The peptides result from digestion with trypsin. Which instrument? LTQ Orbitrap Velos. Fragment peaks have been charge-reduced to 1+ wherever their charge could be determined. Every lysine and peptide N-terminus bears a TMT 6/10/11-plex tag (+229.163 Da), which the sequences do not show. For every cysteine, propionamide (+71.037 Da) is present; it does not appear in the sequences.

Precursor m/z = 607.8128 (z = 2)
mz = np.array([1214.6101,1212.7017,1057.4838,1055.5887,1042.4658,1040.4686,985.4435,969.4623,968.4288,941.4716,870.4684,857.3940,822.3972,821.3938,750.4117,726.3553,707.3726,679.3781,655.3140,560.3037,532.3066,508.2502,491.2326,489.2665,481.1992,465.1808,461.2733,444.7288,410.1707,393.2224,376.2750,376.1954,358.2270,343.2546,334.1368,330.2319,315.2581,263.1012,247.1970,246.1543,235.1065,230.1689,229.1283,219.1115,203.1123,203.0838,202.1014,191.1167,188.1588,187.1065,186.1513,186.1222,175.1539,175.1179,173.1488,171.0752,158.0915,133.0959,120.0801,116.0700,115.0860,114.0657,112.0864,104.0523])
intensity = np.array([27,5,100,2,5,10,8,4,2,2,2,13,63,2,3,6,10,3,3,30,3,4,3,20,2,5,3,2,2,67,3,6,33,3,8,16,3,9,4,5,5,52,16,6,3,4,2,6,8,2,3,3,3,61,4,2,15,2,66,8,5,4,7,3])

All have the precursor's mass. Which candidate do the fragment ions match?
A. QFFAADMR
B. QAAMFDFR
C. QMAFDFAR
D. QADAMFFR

C fits best.

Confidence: very high, 99%
Fragment assignments: [(175.1179, "y1"), (246.1543, "y2"), (393.2224, "y3"), (508.2502, "y4"), (655.3140, "y5"), (726.3553, "y6"), (857.3940, "y7"), (358.2270, "b1"), (489.2665, "b2"), (560.3037, "b3"), (707.3726, "b4"), (822.3972, "b5"), (969.4623, "b6"), (158.0915, "y1-NH3"), (229.1283, "y2-NH3"), (376.1954, "y3-NH3"), (330.2319, "a1"), (461.2733, "a2"), (532.3066, "a3"), (679.3781, "a4"), (941.4716, "a6"), (1214.6101, "parent"), (191.1167, "int AF-CO"), (203.0838, "int MA"), (219.1115, "int AF"), (235.1065, "int FD-CO"), (263.1012, "int FD"), (334.1368, "int AFD"), (410.1707, "int FDF"), (465.1808, "int MAFD"), (104.0523, "imm(M)"), (112.0864, "imm(R-NH3)"), (120.0801, "imm(F)"), (230.1689, "cleaved tag")]